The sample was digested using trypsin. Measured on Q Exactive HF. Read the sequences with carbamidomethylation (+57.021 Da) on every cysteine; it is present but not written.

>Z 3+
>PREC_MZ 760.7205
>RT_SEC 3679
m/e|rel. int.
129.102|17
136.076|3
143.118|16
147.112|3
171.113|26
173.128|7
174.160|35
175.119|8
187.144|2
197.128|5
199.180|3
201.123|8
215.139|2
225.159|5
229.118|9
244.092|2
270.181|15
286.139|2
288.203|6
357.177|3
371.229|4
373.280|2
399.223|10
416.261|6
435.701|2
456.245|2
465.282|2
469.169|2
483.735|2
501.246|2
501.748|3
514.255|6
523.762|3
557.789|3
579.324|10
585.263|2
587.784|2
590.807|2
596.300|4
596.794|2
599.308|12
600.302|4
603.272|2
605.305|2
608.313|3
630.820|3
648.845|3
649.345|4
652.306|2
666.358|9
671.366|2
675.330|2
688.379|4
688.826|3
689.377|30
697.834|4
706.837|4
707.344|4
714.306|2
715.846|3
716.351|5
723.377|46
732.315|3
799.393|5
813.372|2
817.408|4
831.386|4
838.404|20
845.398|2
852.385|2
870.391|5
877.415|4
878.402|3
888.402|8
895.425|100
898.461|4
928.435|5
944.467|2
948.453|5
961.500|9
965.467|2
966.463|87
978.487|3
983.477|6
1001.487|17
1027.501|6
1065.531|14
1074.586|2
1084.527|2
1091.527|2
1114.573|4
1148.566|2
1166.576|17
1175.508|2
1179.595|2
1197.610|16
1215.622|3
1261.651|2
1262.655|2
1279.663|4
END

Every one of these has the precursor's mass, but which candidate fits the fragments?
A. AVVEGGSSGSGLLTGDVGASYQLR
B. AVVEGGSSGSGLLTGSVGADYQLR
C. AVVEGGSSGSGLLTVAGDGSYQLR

The answer is C, AVVEGGSSGSGLLTVAGDGSYQLR.

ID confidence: firm, 99%
Ions assigned:
136.076,Imm-Y
143.118,a2
171.113,b2
173.128,internal TV-CO
175.119,y1
187.144,internal LT-CO
197.128,internal LT-H2O
201.123,internal TV
215.139,internal LT
229.118,internal VE
244.092,internal EGG
270.181,b3
286.139,internal VEG
288.203,y2
371.229,a4
399.223,b4
416.261,y3
456.245,b5
483.735,y9^2
579.324,y4
600.302,b7
666.358,y5
723.377,y6
813.372,b10-H2O
831.386,b10
838.404,y7
870.391,b11-H2O
877.415,y8-H2O
878.402,y8-NH3
888.402,b11
895.425,y8
948.453,y9-H2O
966.463,y9
983.477,b12-H2O
1001.487,b12
1065.531,y10
1114.573,b13
1148.566,y11-H2O
1166.576,y11
1197.610,b14-H2O
1215.622,b14
1261.651,y12-H2O
1262.655,y12-H2O+i
1279.663,y12